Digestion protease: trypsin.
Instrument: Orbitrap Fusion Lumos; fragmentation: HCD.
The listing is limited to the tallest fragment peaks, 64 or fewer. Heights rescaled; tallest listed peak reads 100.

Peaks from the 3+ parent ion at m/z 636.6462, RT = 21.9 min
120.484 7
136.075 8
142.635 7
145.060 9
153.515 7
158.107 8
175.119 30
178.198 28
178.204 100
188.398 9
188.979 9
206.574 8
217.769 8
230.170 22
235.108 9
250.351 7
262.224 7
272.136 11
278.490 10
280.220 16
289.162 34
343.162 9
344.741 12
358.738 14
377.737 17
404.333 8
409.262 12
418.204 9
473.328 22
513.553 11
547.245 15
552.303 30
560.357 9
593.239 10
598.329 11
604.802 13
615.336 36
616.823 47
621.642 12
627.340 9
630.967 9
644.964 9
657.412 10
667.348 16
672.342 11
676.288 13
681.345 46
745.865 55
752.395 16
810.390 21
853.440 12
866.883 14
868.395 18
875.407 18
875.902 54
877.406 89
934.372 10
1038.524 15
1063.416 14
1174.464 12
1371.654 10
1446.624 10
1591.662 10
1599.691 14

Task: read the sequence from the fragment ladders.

The precursor appears at m/z 636.6462 with charge 3+; its neutral mass is 1906.917 Da.

y ions read from the C-terminal end; the starting point is water plus a proton (19.018):
y1 175.119: +156.101 = R
y2 289.162: +114.043 = N
y3 418.204: +129.042 = E
y4 547.245: +129.041 = E
y5 676.288: +129.043 = E
y7 934.372: +258.084 = perhaps E + E
y8 1063.416: +129.044 = E
Remaining mass between the last y ion and MH+: 844.51 = an open gap

From these steps alone: {844.51}E{258.084}EEENR.

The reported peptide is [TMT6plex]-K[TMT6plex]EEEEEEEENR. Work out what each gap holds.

844.51 = [TMT6plex]-K[TMT6plex]EE (calculated 844.506)
258.084 = EE (calculated 258.085)
Calculated mass 1906.916 Da; observed 1906.917 Da.

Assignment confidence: 0.99
Peak annotations: y1 (175.119) | whole tag (230.170) | y2-17 (272.136) | y2 (289.162) | b2^2 (358.738) | y3 (418.204) | y4 (547.245) | b5^2 (552.303) | b6^2 (616.823) | p-17^3 (630.967) | b7-18^2 (672.342) | y5 (676.288) | b7^2 (681.345) | b8^2 (745.865) | b9^2 (810.390) | y7 (934.372) | y8 (1063.416)